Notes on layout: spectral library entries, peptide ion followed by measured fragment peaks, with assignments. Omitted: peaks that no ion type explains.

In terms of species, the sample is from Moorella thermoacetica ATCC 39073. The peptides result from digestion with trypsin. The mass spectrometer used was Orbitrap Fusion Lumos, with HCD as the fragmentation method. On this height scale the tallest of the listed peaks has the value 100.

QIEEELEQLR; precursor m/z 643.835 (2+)
175.119 (Intensität 99)[y1] 214.155 (Intensität 56)[a2] 224.141 (Intensität 17)[b2-H2O] 225.125 (Intensität 14)[b2-NH3]
242.150 (Intensität 22)[b2] 288.203 (Intensität 22)[y2] 416.265 (Intensität 34)[y3] 545.304 (Intensität 34)[y4]
634.833 (Intensität 72)[precursor-H2O++] 658.390 (Intensität 47)[y5] 787.433 (Intensität 50)[y6] 916.473 (Intensität 53)[y7]
1027.513 (Intensität 17)[y8-H2O] 1045.517 (Intensität 100)[y8]
Confidence: 0.99

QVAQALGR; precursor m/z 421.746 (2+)
157.134 (Intensität 3)[internal-AL-CO] 158.093 (Intensität 6)[y1-NH3] 172.108 (Intensität 3)[internal-AQ-CO] 175.119 (Intensität 18)[y1]
185.129 (Intensität 2)[internal-AL] 200.104 (Intensität 14)[internal-AQ] 200.139 (Intensität 28)[a2] 210.124 (Intensität 13)[b2-H2O]
211.107 (Intensität 3)[b2-NH3] 215.114 (Intensität 8)[y2-NH3] 228.134 (Intensität 4)[b2] 232.141 (Intensität 15)[y2]
271.141 (Intensität 10)[internal-AQA] 281.161 (Intensität 5)[b3-H2O] 282.146 (Intensität 6)[b3-NH3] 299.173 (Intensität 5)[b3]
328.198 (Intensität 5)[y3-NH3] 345.225 (Intensität 16)[y3] 399.236 (Intensität 4)[y4-NH3] 409.220 (Intensität 3)[b4-H2O]
410.203 (Intensität 4)[b4-NH3] 412.742 (Intensität 23)[precursor-H2O++] 416.262 (Intensität 45)[y4] 480.259 (Intensität 4)[b5-H2O]
481.242 (Intensität 2)[b5-NH3] 527.295 (Intensität 23)[y5-NH3] 544.321 (Intensität 24)[y5] 615.358 (Intensität 100)[y6]
714.428 (Intensität 9)[y7]
Confidence: 0.99

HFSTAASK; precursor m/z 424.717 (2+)
110.072 (Intensität 100)[Imm-H] 120.081 (Intensität 4)[Imm-F] 129.103 (Intensität 48)[y1-H2O] 130.086 (Intensität 25)[y1-NH3]
147.113 (Intensität 34)[y1] 173.092 (Intensität 3)[internal-TA] 216.134 (Intensität 15)[y2-H2O] 234.145 (Intensität 40)[y2]
242.114 (Intensität 7)[internal-STA-H2O] 257.139 (Intensität 52)[a2] 260.124 (Intensität 4)[internal-STA] 285.135 (Intensität 61)[b2]
305.182 (Intensität 16)[y3] 331.162 (Intensität 7)[internal-STAA] 372.166 (Intensität 4)[b3] 376.219 (Intensität 10)[y4]
407.192 (Intensität 4)[internal-FSTA] 415.712 (Intensität 8)[precursor-H2O++] 455.203 (Intensität 7)[b4-H2O] 473.212 (Intensität 4)[b4]
477.268 (Intensität 8)[y5] 516.256 (Intensität 7)[a5] 526.240 (Intensität 11)[b5-H2O] 544.251 (Intensität 20)[b5]
546.289 (Intensität 6)[y6-H2O] 564.300 (Intensität 43)[y6] 587.292 (Intensität 8)[a6] 597.280 (Intensität 6)[b6-H2O]
615.289 (Intensität 19)[b6] 684.307 (Intensität 6)[b7-H2O] 693.356 (Intensität 6)[y7-H2O] 702.317 (Intensität 3)[b7]
711.367 (Intensität 48)[y7]
Confidence: 0.99